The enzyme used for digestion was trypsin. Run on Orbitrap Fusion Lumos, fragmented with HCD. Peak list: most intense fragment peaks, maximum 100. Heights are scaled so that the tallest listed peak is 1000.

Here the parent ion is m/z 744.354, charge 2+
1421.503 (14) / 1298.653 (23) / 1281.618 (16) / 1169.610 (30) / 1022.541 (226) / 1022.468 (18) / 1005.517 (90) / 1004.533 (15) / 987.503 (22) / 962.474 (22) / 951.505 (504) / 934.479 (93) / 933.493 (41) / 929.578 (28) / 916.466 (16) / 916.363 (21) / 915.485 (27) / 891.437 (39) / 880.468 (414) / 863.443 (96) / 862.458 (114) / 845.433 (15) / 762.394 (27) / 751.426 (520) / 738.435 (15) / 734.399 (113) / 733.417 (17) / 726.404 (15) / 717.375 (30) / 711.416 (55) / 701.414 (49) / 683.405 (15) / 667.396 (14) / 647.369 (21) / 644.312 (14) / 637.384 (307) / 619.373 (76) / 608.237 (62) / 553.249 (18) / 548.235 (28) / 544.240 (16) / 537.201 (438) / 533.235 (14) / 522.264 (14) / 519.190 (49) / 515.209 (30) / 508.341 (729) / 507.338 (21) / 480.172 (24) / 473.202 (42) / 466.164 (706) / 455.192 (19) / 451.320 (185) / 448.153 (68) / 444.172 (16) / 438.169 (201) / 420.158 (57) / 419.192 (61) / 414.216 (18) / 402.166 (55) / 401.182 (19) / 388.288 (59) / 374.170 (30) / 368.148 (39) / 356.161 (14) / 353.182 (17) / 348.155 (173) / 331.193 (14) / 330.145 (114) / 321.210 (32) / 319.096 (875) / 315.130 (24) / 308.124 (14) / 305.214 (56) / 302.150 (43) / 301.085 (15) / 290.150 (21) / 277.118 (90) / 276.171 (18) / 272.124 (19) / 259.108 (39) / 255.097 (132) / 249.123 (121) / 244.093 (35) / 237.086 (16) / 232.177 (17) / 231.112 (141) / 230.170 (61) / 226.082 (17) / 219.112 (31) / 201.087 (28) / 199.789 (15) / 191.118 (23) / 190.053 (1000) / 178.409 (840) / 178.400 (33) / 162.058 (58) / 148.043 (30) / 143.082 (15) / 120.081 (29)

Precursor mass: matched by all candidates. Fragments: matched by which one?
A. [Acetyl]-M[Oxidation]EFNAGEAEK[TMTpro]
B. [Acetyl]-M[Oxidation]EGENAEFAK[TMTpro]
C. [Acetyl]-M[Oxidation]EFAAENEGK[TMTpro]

C ([Acetyl]-M[Oxidation]EFAAENEGK[TMTpro]). Count of matched b and y ions: 7 for A, 5 for B and 14 for C.

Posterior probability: 99%
Fragment annotation: y1 451.320; y2 508.341; y3 637.384; y4 751.426; y5 880.468; y6 951.505; y7 1022.541; y8 1169.610; y9 1298.653; b1 190.053; b2 319.096; b3 466.164; b4 537.201; b5 608.237; y3-H2O 619.373; y4-H2O 733.417; y4-NH3 734.399; y5-H2O 862.458; y5-NH3 863.443; y6-H2O 933.493; y6-NH3 934.479; y7-H2O 1004.533; y7-NH3 1005.517; y9-NH3 1281.618; b2-CH4SO 255.097; b2-H2O 301.085; b3-CH4SO 402.166; b3-H2O 448.153; b4-CH4SO 473.202; b4-H2O 519.190; b5-CH4SO 544.240; b8-CH4SO 916.363; a1 162.058; a3 438.169; internal-AA 143.082; internal-FA-CO 191.118; internal-AE 201.087; internal-FA 219.112; internal-EN-H2O 226.082; internal-EN 244.093; internal-EF-CO 249.123; internal-EF-H2O 259.108; internal-AAE 272.124; internal-EF 277.118; internal-FAA 290.150; internal-AEN 315.130; internal-EFA-H2O 330.145; internal-EFA 348.155; internal-EFAA 419.192; internal-AENE 444.172; Imm-F 120.081; cleaved tag 305.214